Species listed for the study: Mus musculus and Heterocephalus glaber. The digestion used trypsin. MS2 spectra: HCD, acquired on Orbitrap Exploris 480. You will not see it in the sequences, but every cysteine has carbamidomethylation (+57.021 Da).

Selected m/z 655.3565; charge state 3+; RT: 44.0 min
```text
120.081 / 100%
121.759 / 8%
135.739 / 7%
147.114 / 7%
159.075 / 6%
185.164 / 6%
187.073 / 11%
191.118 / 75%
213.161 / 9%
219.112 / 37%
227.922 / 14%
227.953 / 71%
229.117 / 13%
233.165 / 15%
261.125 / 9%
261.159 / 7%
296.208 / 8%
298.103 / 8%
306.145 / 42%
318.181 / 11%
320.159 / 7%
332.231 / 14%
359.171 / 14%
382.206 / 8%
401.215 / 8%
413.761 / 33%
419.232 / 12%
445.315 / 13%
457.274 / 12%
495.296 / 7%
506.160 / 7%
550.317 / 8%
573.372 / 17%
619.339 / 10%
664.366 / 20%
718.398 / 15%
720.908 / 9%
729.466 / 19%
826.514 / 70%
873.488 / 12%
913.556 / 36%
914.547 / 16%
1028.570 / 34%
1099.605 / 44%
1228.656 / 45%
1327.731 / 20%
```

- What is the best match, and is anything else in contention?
  AFTGFIVEADSPGVQIGKK
Posterior probability: 99%
Other contenders: none in contention

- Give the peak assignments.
  imm F (120.08), y1 (147.11), int(TG) (159.08), int(IV-CO) (185.16), int(AD) (187.07), a2 (191.12), int(IV) (213.16), b2 (219.11), int(VE) (229.12), int(FI-CO) (233.17), int(FI) (261.16), int(FTG) (306.15), int(GFI) (318.18), b3 (320.16), y3 (332.23), b4-H2O (359.17), y8^2 (413.76), int(TGFI) (419.23), y4 (445.32), y9^2 (457.27), int(PGVQI) (495.30), y11^2 (550.32), y5 (573.37), y13^2 (664.37), b7-H2O (718.40), y14^2 (720.91), y7 (729.47), y8 (826.51), y17^2 (873.49), y9 (913.56), y10 (1028.57), y11 (1099.61), y12 (1228.66), y13 (1327.73)

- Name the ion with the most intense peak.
  m/z 120.081 is imm F: the immonium ion of phenylalanine.

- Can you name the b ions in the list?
  b2 and b3.

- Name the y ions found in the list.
  y1, y3, y4, y5, y7, y8, y9, y10, y11, y12, y13, y14 and y17.

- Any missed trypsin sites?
  Number missed: 1, directly after K18.